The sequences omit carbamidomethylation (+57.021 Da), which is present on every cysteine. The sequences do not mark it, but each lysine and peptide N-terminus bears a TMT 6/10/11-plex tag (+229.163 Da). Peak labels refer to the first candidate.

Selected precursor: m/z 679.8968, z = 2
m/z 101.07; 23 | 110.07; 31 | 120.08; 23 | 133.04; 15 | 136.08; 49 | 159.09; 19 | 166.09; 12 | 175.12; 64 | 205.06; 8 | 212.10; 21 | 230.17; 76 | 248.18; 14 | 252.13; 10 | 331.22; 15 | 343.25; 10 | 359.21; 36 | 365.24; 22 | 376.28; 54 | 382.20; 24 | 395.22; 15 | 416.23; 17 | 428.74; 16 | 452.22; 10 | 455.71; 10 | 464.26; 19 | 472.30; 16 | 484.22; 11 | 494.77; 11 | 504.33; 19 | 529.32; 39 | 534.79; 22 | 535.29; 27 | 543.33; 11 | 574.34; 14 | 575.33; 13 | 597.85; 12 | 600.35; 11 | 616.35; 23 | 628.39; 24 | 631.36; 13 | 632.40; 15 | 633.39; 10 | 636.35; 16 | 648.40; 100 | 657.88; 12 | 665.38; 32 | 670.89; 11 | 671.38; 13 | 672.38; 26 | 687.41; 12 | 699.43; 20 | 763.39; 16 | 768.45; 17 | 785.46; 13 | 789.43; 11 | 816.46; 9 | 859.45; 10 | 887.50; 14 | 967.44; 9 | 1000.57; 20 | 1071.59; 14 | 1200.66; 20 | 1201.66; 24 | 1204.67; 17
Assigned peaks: y1 175.12, y6 687.41, y7 816.46, y8 887.50, y9 1000.57, b1 359.21, b2 472.30, b3 543.33, b4 672.38, b5 785.46, b8 1071.59, a1 331.22, parent-H2O(2+) 670.89, parent-NH3(2+) 671.38, whole tag 230.17
Peptide call: ELAEITNAIR 0.99
PTMs: only the fixed ones; Calculated mass: 1357.7768 Da; Intensity explained: 26%; Backbone bonds with an ion: 7 of 9; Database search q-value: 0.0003; Neutral mass: 1357.779 Da; Stretches of unproven order: T6-A8

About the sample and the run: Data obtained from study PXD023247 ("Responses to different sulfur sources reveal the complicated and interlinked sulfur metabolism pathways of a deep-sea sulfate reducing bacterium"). Sampled organism(s): Oceanidesulfovibrio marinus. Experimental condition: run type: fraction series; strain: CS1; material: cells. The peptides come from proteins digested with trypsin. Recorded with HCD fragmentation (instrument: Q Exactive Plus).